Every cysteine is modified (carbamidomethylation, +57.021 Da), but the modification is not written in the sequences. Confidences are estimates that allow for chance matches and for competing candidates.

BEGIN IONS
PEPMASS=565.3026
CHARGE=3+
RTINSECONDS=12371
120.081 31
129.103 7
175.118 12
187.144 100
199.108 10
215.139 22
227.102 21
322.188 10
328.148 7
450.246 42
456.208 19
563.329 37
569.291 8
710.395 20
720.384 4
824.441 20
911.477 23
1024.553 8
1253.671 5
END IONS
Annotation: 120.081 (Imm-F) | 175.118 (y1) | 187.144 (a2) | 199.108 (int(PE-CO)) | 215.139 (b2) | 227.102 (int(PE)) | 322.188 (y2) | 328.148 (int(PET)) | 450.246 (y3) | 456.208 (int(PETQ)) | 563.329 (y4) | 569.291 (int(PETQL)) | 710.395 (y5) | 824.441 (y6) | 911.477 (y7) | 1024.553 (y8) | 1253.671 (y10)
Top hit: TLPETQLSNFIQFR
Conf.: 0.99
PTMs: none
Formula: C77H120N20O23
Calculated monoisotopic mass: 1692.8835 Da
Intensity explained: 97%
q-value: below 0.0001
Organism: Pseudomonas putida
Observed mass: 1692.886 Da

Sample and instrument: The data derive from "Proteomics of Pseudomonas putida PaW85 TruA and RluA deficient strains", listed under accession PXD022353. The sample was obtained from Pseudomonas putida KT2440. Sample conditions: strain: PaW85 (KT2440 isogenic); material: whole cells; genotype: rluA deletion; medium: M9 glucose + casamino acids; time: mid-log phase. The proteins underwent trypsin digestion. The instrument was LTQ Orbitrap XL.